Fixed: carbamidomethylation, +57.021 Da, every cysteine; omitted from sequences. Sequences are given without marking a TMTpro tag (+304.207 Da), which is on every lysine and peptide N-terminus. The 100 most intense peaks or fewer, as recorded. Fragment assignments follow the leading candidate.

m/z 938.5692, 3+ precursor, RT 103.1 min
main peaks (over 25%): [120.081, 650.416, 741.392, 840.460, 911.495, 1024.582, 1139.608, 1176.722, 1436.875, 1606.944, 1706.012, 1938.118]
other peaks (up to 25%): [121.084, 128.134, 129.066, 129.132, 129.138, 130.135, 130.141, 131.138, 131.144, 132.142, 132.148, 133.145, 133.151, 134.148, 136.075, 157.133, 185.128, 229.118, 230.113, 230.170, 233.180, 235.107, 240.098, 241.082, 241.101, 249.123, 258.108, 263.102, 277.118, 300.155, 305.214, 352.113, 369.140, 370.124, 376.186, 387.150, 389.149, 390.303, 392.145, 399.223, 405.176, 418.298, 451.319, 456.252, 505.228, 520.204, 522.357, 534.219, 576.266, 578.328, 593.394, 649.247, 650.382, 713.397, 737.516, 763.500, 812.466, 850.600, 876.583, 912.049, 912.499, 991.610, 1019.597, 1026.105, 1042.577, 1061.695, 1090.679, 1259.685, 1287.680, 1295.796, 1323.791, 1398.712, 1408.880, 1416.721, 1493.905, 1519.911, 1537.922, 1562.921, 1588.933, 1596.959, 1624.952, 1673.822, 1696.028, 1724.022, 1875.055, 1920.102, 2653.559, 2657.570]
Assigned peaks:
  1938.118 b12
  650.416 y4
  1606.944 b9-H2O
  1176.722 b5
  1436.875 b7
  1706.012 b10-H2O
  120.081 imm F
  1624.952 b9
  1323.791 b6
  1537.922 b8
  129.132 reporter
  128.134 reporter
  132.148 reporter
  133.145 reporter
  130.141 reporter
  131.138 reporter
  129.138 reporter
  133.151 reporter
  763.500 y5
  130.135 reporter
  131.144 reporter
  132.142 reporter
  134.148 reporter
  522.357 y2
  451.319 y1
  1724.022 b10
  850.600 b2
  991.610 y7
  1519.911 b8-H2O
  593.394 y3
  737.516 b1
  235.107 int. DF-CO
  1090.679 y8
  876.583 y6
  263.102 int. DF
  1696.028 a10
  1408.880 a7
  912.049 b11++
  305.214 whole tag
  1920.102 b12-H2O
  129.066 int. GA
  1596.959 a9
  1295.796 a6
  121.084 imm F M+1
  1026.105 b13++
  1061.695 b4
  399.223 int. DLIG
  229.118 int. DL
  376.186 int. DFL
Proposed sequence: KLPNDFLTSVVDLIGAAK (prob. 99%)
Intensity explained: 54%; Bond coverage: 16 of 17; Taxon: Rattus norvegicus; Observed mass: 2812.686 Da; Residues whose order the peaks leave open: P3-N4

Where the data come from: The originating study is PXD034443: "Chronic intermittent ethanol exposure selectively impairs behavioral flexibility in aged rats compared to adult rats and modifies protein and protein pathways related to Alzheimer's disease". The sample was obtained from Rattus norvegicus. Experimental condition: material: hippocampus; time: aged (70 weeks old at start); tmt mix: ethanol gavage and water gavage rats; fraction: 2. The protein sample was treated with trypsin for digestion. The data come from Q Exactive HF.